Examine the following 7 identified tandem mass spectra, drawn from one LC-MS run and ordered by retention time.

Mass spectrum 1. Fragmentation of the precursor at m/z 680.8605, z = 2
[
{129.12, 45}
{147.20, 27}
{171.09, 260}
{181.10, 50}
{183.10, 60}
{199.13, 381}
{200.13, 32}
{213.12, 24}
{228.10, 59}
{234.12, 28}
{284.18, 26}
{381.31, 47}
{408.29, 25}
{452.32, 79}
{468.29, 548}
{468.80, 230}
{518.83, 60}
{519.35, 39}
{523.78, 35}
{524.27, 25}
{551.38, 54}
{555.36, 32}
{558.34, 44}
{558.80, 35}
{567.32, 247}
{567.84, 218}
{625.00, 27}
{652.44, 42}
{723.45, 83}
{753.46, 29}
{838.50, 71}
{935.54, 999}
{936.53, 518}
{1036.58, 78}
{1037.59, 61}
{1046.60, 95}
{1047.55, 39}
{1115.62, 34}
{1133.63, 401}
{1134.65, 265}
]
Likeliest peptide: AGVPTPDATVAFSK (confidence 0.99)
Modified residues: none
Molecular formula: C61H97N15O20
Intensity explained: 69%
Measured neutral mass: 1359.706 Da
Peak identities:
[
{129.12, 45} = unassigned
{147.20, 27} = y1
{171.09, 260} = unassigned
{181.10, 50} = unassigned
{183.10, 60} = unassigned
{199.13, 381} = unassigned
{200.13, 32} = unassigned
{213.12, 24} = unassigned
{228.10, 59} = b3
{234.12, 28} = y2
{284.18, 26} = unassigned
{381.31, 47} = y3
{408.29, 25} = b5-H2O
{452.32, 79} = y4
{468.29, 548} = y9²⁺
{468.80, 230} = unassigned
{518.83, 60} = y10²⁺
{519.35, 39} = unassigned
{523.78, 35} = unassigned
{524.27, 25} = unassigned
{551.38, 54} = y5
{555.36, 32} = unassigned
{558.34, 44} = y11-H2O²⁺
{558.80, 35} = unassigned
{567.32, 247} = y11²⁺
{567.84, 218} = unassigned
{625.00, 27} = unassigned
{652.44, 42} = y6
{723.45, 83} = y7
{753.46, 29} = unassigned
{838.50, 71} = y8
{935.54, 999} = y9
{936.53, 518} = y9 isotope
{1036.58, 78} = y10
{1037.59, 61} = y10 isotope
{1046.60, 95} = unassigned
{1047.55, 39} = unassigned
{1115.62, 34} = y11-H2O
{1133.63, 401} = y11
{1134.65, 265} = y11 isotope
]

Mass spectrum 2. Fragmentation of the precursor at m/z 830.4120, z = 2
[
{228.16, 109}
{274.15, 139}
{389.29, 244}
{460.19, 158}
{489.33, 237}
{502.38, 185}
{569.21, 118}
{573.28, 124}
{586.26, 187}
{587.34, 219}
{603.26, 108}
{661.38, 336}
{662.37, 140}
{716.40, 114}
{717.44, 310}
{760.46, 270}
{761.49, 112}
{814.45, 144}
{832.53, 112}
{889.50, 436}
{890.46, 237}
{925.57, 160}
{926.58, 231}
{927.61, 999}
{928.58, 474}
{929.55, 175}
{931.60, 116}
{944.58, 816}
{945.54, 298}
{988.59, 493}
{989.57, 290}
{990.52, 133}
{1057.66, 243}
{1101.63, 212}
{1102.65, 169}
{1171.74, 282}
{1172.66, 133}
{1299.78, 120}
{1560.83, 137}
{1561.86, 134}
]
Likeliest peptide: MNDGANILNSQLNQK (confidence 0.99)
Modified residues: none
Molecular formula: C67H114N22O25S
Intensity explained: 41%
Measured neutral mass: 1658.809 Da
Peak identities:
[
{228.16, 109} = b2-H2O
{274.15, 139} = unassigned
{389.29, 244} = y3
{460.19, 158} = unassigned
{489.33, 237} = b5
{502.38, 185} = y4
{569.21, 118} = unassigned
{573.28, 124} = unassigned
{586.26, 187} = b6-NH3
{587.34, 219} = unassigned
{603.26, 108} = b6
{661.38, 336} = unassigned
{662.37, 140} = unassigned
{716.40, 114} = b7
{717.44, 310} = y6
{760.46, 270} = unassigned
{761.49, 112} = unassigned
{814.45, 144} = y7-NH3
{832.53, 112} = unassigned
{889.50, 436} = unassigned
{890.46, 237} = unassigned
{925.57, 160} = b9-H2O
{926.58, 231} = y8-H2O
{927.61, 999} = unassigned
{928.58, 474} = unassigned
{929.55, 175} = unassigned
{931.60, 116} = unassigned
{944.58, 816} = y8
{945.54, 298} = y8 isotope
{988.59, 493} = unassigned
{989.57, 290} = unassigned
{990.52, 133} = unassigned
{1057.66, 243} = y9
{1101.63, 212} = unassigned
{1102.65, 169} = unassigned
{1171.74, 282} = y10
{1172.66, 133} = y10 isotope
{1299.78, 120} = y12
{1560.83, 137} = unassigned
{1561.86, 134} = unassigned
]

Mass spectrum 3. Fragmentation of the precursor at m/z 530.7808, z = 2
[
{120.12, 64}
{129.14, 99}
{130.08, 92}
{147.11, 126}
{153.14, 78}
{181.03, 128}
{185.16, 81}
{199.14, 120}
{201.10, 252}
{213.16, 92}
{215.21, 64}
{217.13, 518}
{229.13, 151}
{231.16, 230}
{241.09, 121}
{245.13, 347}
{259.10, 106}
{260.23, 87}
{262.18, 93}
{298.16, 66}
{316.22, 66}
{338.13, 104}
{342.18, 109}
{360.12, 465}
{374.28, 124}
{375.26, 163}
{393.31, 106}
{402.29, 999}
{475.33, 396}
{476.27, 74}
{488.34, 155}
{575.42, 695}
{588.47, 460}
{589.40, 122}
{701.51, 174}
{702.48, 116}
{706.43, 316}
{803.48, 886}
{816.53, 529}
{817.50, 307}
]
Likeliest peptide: DEDLLTNIK (confidence 0.99)
Modified residues: none
Molecular formula: C45H77N11O18
Intensity explained: 42%
Measured neutral mass: 1059.547 Da
Peak identities:
[
{120.12, 64} = unassigned
{129.14, 99} = y1-H2O
{130.08, 92} = unassigned
{147.11, 126} = y1
{153.14, 78} = unassigned
{181.03, 128} = unassigned
{185.16, 81} = unassigned
{199.14, 120} = unassigned
{201.10, 252} = unassigned
{213.16, 92} = unassigned
{215.21, 64} = unassigned
{217.13, 518} = a2
{229.13, 151} = unassigned
{231.16, 230} = unassigned
{241.09, 121} = unassigned
{245.13, 347} = b2
{259.10, 106} = unassigned
{260.23, 87} = y2
{262.18, 93} = unassigned
{298.16, 66} = unassigned
{316.22, 66} = unassigned
{338.13, 104} = unassigned
{342.18, 109} = b3-H2O
{360.12, 465} = b3
{374.28, 124} = y3
{375.26, 163} = unassigned
{393.31, 106} = unassigned
{402.29, 999} = unassigned
{475.33, 396} = y4
{476.27, 74} = y4 isotope
{488.34, 155} = unassigned
{575.42, 695} = unassigned
{588.47, 460} = y5
{589.40, 122} = y5 isotope
{701.51, 174} = y6
{702.48, 116} = unassigned
{706.43, 316} = unassigned
{803.48, 886} = unassigned
{816.53, 529} = y7
{817.50, 307} = y7 isotope
]

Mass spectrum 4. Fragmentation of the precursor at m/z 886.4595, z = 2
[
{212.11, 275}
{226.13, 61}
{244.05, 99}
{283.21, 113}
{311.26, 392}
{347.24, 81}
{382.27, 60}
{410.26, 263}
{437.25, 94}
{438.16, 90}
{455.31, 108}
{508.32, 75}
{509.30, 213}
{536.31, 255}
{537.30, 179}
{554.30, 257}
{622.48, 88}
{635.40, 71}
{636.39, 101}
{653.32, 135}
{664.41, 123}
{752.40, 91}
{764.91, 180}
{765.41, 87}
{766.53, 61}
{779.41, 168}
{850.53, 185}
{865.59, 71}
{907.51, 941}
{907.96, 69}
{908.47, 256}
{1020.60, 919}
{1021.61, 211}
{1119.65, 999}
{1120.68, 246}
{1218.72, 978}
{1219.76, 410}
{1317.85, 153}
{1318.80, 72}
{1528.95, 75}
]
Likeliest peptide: ENPNVVVLGADTTDSLK (confidence 0.99)
Modified residues: none
Molecular formula: C75H126N20O29
Intensity explained: 76%
Measured neutral mass: 1770.904 Da
Peak identities:
[
{212.11, 275} = unassigned
{226.13, 61} = b2-H2O
{244.05, 99} = b2
{283.21, 113} = unassigned
{311.26, 392} = unassigned
{347.24, 81} = y3
{382.27, 60} = unassigned
{410.26, 263} = unassigned
{437.25, 94} = b4-H2O
{438.16, 90} = unassigned
{455.31, 108} = b4
{508.32, 75} = unassigned
{509.30, 213} = unassigned
{536.31, 255} = b5-H2O
{537.30, 179} = unassigned
{554.30, 257} = b5
{622.48, 88} = unassigned
{635.40, 71} = b6-H2O
{636.39, 101} = b6-NH3
{653.32, 135} = b6
{664.41, 123} = y6
{752.40, 91} = b7
{764.91, 180} = y15²⁺
{765.41, 87} = unassigned
{766.53, 61} = unassigned
{779.41, 168} = y7
{850.53, 185} = y8
{865.59, 71} = b8
{907.51, 941} = y9
{907.96, 69} = unassigned
{908.47, 256} = unassigned
{1020.60, 919} = y10
{1021.61, 211} = y10 isotope
{1119.65, 999} = y11
{1120.68, 246} = y11 isotope
{1218.72, 978} = y12
{1219.76, 410} = y12 isotope
{1317.85, 153} = y13
{1318.80, 72} = y13 isotope
{1528.95, 75} = y15
]

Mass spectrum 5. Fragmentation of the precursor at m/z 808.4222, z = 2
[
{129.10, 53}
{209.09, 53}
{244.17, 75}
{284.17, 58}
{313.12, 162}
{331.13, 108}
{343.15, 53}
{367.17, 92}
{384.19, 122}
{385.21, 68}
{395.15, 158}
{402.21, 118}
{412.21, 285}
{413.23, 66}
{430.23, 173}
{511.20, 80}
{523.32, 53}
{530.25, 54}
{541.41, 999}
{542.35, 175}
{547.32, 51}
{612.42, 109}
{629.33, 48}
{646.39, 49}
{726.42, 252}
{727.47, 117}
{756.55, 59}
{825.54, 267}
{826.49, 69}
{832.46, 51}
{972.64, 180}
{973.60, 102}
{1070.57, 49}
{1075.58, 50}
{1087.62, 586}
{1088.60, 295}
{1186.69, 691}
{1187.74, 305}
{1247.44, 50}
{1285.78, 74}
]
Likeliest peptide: GADSVVDFVNAPPTVK (confidence 0.99)
Modified residues: none
Molecular formula: C72H114N18O24
Intensity explained: 85%
Measured neutral mass: 1614.830 Da
Peak identities:
[
{129.10, 53} = b2
{209.09, 53} = unassigned
{244.17, 75} = b3
{284.17, 58} = unassigned
{313.12, 162} = b4-H2O
{331.13, 108} = b4
{343.15, 53} = unassigned
{367.17, 92} = unassigned
{384.19, 122} = unassigned
{385.21, 68} = unassigned
{395.15, 158} = unassigned
{402.21, 118} = a5
{412.21, 285} = b5-H2O
{413.23, 66} = b5-H2O isotope
{430.23, 173} = b5
{511.20, 80} = b6-H2O
{523.32, 53} = y5-H2O
{530.25, 54} = unassigned
{541.41, 999} = y5
{542.35, 175} = y5 isotope
{547.32, 51} = unassigned
{612.42, 109} = y6
{629.33, 48} = unassigned
{646.39, 49} = unassigned
{726.42, 252} = y7
{727.47, 117} = y7 isotope
{756.55, 59} = unassigned
{825.54, 267} = y8
{826.49, 69} = y8 isotope
{832.46, 51} = unassigned
{972.64, 180} = y9
{973.60, 102} = y9 isotope
{1070.57, 49} = y10-NH3
{1075.58, 50} = b11
{1087.62, 586} = y10
{1088.60, 295} = y10 isotope
{1186.69, 691} = y11
{1187.74, 305} = y11 isotope
{1247.44, 50} = unassigned
{1285.78, 74} = y12
]

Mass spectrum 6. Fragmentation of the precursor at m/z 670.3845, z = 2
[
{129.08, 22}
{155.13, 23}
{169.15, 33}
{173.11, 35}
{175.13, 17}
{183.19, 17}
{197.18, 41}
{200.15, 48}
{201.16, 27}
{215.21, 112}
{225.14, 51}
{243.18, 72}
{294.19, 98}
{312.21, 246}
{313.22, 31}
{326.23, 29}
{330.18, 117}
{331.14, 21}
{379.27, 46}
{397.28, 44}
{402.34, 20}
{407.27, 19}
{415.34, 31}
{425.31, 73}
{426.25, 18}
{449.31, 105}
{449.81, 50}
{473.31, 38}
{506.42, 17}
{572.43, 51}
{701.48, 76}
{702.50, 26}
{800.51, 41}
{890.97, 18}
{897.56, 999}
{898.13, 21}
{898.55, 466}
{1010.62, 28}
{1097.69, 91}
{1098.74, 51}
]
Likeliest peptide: ELSIPVEVAGGLR (confidence 0.99)
Modified residues: none
Molecular formula: C59H102N16O19
Intensity explained: 67%
Measured neutral mass: 1338.754 Da
Peak identities:
[
{129.08, 22} = unassigned
{155.13, 23} = unassigned
{169.15, 33} = unassigned
{173.11, 35} = unassigned
{175.13, 17} = y1
{183.19, 17} = unassigned
{197.18, 41} = unassigned
{200.15, 48} = unassigned
{201.16, 27} = unassigned
{215.21, 112} = a2
{225.14, 51} = b2-H2O
{243.18, 72} = b2
{294.19, 98} = unassigned
{312.21, 246} = b3-H2O
{313.22, 31} = unassigned
{326.23, 29} = unassigned
{330.18, 117} = b3
{331.14, 21} = unassigned
{379.27, 46} = unassigned
{397.28, 44} = unassigned
{402.34, 20} = y4
{407.27, 19} = unassigned
{415.34, 31} = a4
{425.31, 73} = b4-H2O
{426.25, 18} = unassigned
{449.31, 105} = y9²⁺
{449.81, 50} = unassigned
{473.31, 38} = y5
{506.42, 17} = unassigned
{572.43, 51} = y6
{701.48, 76} = y7
{702.50, 26} = y7 isotope
{800.51, 41} = y8
{890.97, 18} = unassigned
{897.56, 999} = y9
{898.13, 21} = unassigned
{898.55, 466} = unassigned
{1010.62, 28} = y10
{1097.69, 91} = y11
{1098.74, 51} = y11 isotope
]

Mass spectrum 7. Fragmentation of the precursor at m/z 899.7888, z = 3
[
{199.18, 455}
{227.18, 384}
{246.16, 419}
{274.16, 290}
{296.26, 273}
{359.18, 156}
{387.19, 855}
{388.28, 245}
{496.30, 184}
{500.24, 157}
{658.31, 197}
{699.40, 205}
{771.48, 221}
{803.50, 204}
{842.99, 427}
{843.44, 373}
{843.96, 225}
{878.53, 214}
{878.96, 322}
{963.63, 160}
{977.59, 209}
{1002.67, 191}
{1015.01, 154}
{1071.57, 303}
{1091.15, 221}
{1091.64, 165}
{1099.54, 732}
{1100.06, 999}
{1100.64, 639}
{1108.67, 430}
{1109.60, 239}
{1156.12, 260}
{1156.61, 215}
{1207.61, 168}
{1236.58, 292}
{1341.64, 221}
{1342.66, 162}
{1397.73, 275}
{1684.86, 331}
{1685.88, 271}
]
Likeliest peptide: IIC(+57.02)IGGGTGLAPFVSFAQHLHDSGDK (confidence 0.90)
Modified residues: carbamidomethylation on C3
Molecular formula: C120H185N33O36S
Intensity explained: 46%
Measured neutral mass: 2696.345 Da
Peak identities:
[
{199.18, 455} = a2
{227.18, 384} = b2
{246.16, 419} = unassigned
{274.16, 290} = unassigned
{296.26, 273} = unassigned
{359.18, 156} = a3
{387.19, 855} = b3
{388.28, 245} = b3 isotope
{496.30, 184} = unassigned
{500.24, 157} = b4
{658.31, 197} = y6
{699.40, 205} = unassigned
{771.48, 221} = y7
{803.50, 204} = unassigned
{842.99, 427} = y15²⁺
{843.44, 373} = unassigned
{843.96, 225} = unassigned
{878.53, 214} = y16²⁺
{878.96, 322} = unassigned
{963.63, 160} = y18²⁺
{977.59, 209} = unassigned
{1002.67, 191} = unassigned
{1015.01, 154} = unassigned
{1071.57, 303} = unassigned
{1091.15, 221} = unassigned
{1091.64, 165} = unassigned
{1099.54, 732} = y22²⁺
{1100.06, 999} = unassigned
{1100.64, 639} = unassigned
{1108.67, 430} = unassigned
{1109.60, 239} = unassigned
{1156.12, 260} = y23²⁺
{1156.61, 215} = unassigned
{1207.61, 168} = unassigned
{1236.58, 292} = y11-H2O or y24²⁺
{1341.64, 221} = y12
{1342.66, 162} = y12 isotope
{1397.73, 275} = unassigned
{1684.86, 331} = y15
{1685.88, 271} = y15 isotope
]

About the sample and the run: organism=Nitrosopumilus maritimus SCM1. The study asks how growth temperature and iron availability interact to shape iron requirements and iron use efficiency in the marine ammonia-oxidizing archaeon Nitrosopumilus maritimus SCM1. Cultures were grown at 23, 27 and 32 °C under low-iron (250 nM) and high-iron (1.25 µM) conditions, and whole-cell proteomes were compared. Sample details: strain: SCM1; material: whole cells; medium: trace metal clean medium with 1 mM ammonia. Proteolysis was carried out with trypsin. The data come from Orbitrap Fusion. Fragments were measured at unit resolution, so match them within 0.5 m/z.